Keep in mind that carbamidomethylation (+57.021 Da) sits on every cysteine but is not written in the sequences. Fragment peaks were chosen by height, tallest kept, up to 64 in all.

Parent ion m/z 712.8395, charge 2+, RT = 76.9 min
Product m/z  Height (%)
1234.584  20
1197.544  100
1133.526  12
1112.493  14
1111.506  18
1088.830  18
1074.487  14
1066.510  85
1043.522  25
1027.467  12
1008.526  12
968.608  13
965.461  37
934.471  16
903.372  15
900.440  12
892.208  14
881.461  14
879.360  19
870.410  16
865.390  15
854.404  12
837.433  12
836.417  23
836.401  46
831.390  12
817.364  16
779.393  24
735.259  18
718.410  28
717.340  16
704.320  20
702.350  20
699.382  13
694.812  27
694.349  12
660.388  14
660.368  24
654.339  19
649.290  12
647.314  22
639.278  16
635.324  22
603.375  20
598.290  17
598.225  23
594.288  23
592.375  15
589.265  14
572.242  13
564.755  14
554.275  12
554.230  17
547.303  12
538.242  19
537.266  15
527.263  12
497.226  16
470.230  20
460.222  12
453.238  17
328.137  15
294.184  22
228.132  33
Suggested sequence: NIMTELENEFGK
Estimated confidence: very high, 99%
PTMs: none
Monoisotopic mass: 1423.6653 Da
Cleavages seen: 7 of 11
Protein match: Aspartate kinase (SAMN05444388_101735, A0A1M5H7T5)
Observed mass: 1423.664 Da
Peak annotations:
1197.544: y10
1066.510: y9
965.461: y8
228.132: b2
594.288: y5
836.417: y7
647.314: y11-NH3++
704.320: precursor-NH3++
702.350: b6
589.265: b5
1074.487: b9
572.242: b5-NH3
460.222: b4
831.390: b7

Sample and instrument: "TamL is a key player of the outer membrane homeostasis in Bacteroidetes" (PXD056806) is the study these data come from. The origin of the sample is Flavobacterium johnsoniae. Sample conditions: medium: CYE medium. The digest was prepared with trypsin. Spectra were acquired on timsTOF Pro.